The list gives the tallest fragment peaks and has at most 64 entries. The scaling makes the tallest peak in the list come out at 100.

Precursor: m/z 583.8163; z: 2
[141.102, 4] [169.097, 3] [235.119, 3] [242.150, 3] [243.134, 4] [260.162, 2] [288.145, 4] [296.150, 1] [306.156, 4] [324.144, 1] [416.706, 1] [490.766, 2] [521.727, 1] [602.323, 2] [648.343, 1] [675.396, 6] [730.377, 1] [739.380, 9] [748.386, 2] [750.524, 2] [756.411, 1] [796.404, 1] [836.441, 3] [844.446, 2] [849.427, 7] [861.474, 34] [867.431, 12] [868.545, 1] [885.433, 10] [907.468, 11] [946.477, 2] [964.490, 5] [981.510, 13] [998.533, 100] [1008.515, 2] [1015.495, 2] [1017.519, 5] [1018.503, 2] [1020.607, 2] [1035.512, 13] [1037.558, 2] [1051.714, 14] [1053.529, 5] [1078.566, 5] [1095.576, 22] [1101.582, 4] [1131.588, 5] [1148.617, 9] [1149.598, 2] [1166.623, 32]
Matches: {"APHWRMKQL": 0.99}
Intensity explained: 72%; Bonds covered: 7 of 8; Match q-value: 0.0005; Taxon: Homo sapiens; Measured neutral mass: 1165.618 Da
What each peak is:
260.162  y2
675.396  y5
861.474  y6
998.533  y7
1095.576  y8
169.097  b2
306.156  b3
648.343  b5
907.468  b7
1035.512  b8
242.150  y2-H2O
243.134  y2-NH3
844.446  y6-NH3
981.510  y7-NH3
1078.566  y8-NH3
288.145  b3-H2O
1017.519  b8-H2O
1018.503  b8-NH3
141.102  a2
1166.623  precursor
235.119  internal PH
296.150  internal HW-CO
324.144  internal HW
602.323  internal WRMK

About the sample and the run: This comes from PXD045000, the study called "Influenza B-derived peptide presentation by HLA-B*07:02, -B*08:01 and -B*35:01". Species: Homo sapiens. The peptides were not produced by a protease digestion step. Source instrument: Q Exactive.